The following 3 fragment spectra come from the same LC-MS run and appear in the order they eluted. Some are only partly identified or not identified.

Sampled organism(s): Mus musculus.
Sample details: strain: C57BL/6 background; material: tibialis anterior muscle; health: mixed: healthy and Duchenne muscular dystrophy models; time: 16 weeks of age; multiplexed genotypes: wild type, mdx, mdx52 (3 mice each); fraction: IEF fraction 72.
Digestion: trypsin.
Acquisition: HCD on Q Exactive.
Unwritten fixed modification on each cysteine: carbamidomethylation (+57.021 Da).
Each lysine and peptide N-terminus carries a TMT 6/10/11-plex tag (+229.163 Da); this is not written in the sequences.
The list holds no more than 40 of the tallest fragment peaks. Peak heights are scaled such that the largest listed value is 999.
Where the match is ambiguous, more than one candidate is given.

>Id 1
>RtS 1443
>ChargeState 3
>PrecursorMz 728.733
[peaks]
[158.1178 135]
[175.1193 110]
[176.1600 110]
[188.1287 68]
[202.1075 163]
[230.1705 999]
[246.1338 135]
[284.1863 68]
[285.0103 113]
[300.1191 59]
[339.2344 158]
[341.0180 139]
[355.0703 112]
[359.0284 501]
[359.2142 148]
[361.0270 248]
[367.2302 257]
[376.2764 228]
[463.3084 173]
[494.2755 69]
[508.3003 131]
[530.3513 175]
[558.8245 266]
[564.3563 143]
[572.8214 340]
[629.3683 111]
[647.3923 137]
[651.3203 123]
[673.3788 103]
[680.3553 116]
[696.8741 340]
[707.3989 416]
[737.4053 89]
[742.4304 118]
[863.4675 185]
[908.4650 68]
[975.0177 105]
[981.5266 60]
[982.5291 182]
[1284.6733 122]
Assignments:
- intact tag, 230.1705
- p-CH4SO³⁺, 707.3989
- b6²⁺, 572.8214
- y1, 376.2764
- y6-CH4SO, 863.4675
- y2, 463.3084
- y3, 564.3563
- y4-CH4SO, 647.3923
- b5²⁺, 508.3003
- b7²⁺, 629.3683
- b9²⁺, 737.4053
Hits: {"GQKENELSEM[Oxidation]TSK": 0.95}
Elemental formula: C83[13C]12H161N20[15N]3O32S
Share of listed intensity explained: 40%
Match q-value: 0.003
Protein match: Histone-lysine N-methyltransferase SETDB1 (Setdb1, O88974)
Location: 950-962
Protein's organism: Mus musculus

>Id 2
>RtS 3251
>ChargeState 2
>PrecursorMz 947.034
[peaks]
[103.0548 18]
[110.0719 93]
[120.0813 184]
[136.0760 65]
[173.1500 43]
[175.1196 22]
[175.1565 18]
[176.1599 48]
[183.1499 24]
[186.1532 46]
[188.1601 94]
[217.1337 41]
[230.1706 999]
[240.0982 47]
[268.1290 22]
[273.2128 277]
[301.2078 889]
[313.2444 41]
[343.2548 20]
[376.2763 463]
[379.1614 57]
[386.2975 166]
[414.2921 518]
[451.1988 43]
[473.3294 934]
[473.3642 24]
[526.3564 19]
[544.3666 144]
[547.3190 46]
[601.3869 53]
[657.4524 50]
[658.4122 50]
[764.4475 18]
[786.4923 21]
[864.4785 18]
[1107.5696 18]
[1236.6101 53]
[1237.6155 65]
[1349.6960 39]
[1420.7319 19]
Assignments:
- intact tag, 230.1706
- y2, 473.3294
- y1, 376.2763
- y3, 544.3666
- immonium H, 110.0719
- b9 iso1, 1237.6155
- b9, 1236.6101
- y4, 657.4524
- internal SHPE, 451.1988
- b10, 1349.6960
- y5, 786.4923
- b11, 1420.7319
- y3-H2O, 526.3564
- b8, 1107.5696
Hits: {"DLASHPEQELAPK": 0.55}

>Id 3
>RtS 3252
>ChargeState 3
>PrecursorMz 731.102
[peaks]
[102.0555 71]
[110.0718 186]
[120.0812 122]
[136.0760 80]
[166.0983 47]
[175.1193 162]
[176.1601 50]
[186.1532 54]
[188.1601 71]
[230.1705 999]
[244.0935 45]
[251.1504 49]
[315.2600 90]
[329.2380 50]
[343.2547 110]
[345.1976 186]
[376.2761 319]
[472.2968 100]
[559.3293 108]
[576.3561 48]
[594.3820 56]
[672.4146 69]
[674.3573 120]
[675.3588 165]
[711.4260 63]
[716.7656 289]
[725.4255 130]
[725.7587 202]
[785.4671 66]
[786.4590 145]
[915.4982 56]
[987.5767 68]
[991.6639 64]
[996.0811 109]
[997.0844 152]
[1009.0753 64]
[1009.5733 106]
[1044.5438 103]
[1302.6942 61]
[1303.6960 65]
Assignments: none made
Hits: no confident match